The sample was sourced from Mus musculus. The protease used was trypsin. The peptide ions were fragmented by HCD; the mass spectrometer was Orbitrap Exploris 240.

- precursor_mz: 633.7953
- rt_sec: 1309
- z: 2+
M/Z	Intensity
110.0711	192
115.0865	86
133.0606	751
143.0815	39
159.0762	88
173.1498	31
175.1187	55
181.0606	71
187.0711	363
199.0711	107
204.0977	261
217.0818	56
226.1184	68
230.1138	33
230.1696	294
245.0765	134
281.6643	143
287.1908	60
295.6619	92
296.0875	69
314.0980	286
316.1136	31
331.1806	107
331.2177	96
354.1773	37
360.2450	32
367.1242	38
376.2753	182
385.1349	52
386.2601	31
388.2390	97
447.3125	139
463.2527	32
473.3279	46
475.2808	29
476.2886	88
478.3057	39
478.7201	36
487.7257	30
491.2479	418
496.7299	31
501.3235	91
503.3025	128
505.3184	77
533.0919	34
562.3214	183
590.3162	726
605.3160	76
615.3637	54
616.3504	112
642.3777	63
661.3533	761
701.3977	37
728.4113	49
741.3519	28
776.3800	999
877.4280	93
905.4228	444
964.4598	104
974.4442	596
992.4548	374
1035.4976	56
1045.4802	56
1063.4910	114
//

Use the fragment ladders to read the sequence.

Converting the precursor at m/z 633.7953 (2+) to neutral mass gives 1265.576 Da.

Reading from the N-terminal end, the b series starts at a proton (1.007):
b1 331.2177: +330.2104 = T with the terminal +229.16
b2 491.2479: +160.0302 = C(+57.02)
b3 590.3162: +99.0683 = V
b4 661.3533: +71.0371 = A
b5 776.3800: +115.0267 = D
b6 905.4228: +129.0428 = E
b7 992.4548: +87.0320 = S
b8 1063.4910: +71.0362 = A
(MH+ - H2O) less the final b ion: 185.08 = a mass that would fit A + N, or G + Q

Result: [TMT6plex]-TC[Carbamidomethyl]VADESA[185.08], incomplete where a mass is shown.

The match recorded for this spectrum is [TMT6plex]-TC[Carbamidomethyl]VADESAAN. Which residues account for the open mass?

185.08: AN, 185.080 by calculation
The peptide's calculated mass is 1265.576 Da.

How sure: almost certain
Labelled peaks:
- 133.0606: y1
- 204.0977: y2
- 331.2177: b1
- 491.2479: b2
- 590.3162: b3
- 661.3533: b4
- 776.3800: b5
- 905.4228: b6
- 992.4548: b7
- 1063.4910: b8
- 187.0711: y2-NH3
- 974.4442: b7-H2O
- 1045.4802: b8-H2O
- 463.2527: a2
- 562.3214: a3
- 877.4280: a6
- 964.4598: a7
- 1035.4976: a8
- 115.0865: internal-AA-CO
- 143.0815: internal-AA
- 159.0762: internal-SA
- 199.0711: internal-ES-H2O
- 217.0818: internal-ES
- 230.1138: internal-SAA
- 245.0765: internal-DE
- 316.1136: internal-ADE
- 230.1696: cleaved tag